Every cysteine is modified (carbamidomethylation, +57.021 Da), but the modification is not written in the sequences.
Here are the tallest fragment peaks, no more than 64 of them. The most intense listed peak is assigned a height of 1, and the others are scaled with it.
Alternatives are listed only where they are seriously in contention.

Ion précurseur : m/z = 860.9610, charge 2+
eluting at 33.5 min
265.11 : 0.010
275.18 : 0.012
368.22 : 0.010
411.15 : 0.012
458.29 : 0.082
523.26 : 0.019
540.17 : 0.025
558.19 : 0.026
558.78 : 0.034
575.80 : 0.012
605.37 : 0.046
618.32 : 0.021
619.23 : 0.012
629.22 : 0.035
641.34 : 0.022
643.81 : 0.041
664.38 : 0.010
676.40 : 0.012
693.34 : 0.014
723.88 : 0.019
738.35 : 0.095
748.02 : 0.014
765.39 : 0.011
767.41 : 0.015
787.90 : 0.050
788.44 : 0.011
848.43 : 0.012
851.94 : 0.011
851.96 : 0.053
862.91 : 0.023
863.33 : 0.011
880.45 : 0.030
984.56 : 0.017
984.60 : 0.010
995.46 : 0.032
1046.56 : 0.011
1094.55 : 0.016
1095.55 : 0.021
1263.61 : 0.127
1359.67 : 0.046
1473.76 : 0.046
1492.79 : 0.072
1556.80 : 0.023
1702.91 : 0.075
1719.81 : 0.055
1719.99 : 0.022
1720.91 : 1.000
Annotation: 458.29 -> y4 | 605.37 -> y5 +F | 676.40 -> y6 +A | 1492.79 -> y13 | 738.35 -> b6 | 523.26 -> b9++ +GLH | 558.78 -> b10++ +A | 1263.61 -> b11 +F | 1473.76 -> b13 +PI | 787.90 -> b14++ +T | 1556.80 -> b14-H2O | 851.96 -> p-H2O++ | 1720.91 -> p
Candidates: {"LDTHRDGLHAFPITK": "99%"}
Modified residues: none
Calculated mass: 1719.9057 Da
Precursor mass error: +1.0 ppm
Intensity explained: 70%
Bond coverage: 7 of 14
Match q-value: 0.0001
Source protein: Hemopexin (hpxb, A0A8D0ARE1)
Residues: 286-300
Order not fixed by the main ion series: L1-D2, T3-D6, G7-H9, P12-I13

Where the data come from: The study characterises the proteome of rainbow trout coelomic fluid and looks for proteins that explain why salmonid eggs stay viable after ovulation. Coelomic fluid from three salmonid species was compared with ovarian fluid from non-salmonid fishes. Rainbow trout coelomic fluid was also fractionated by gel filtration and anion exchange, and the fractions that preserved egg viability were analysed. The digesting enzyme was trypsin. Measured on timsTOF Pro.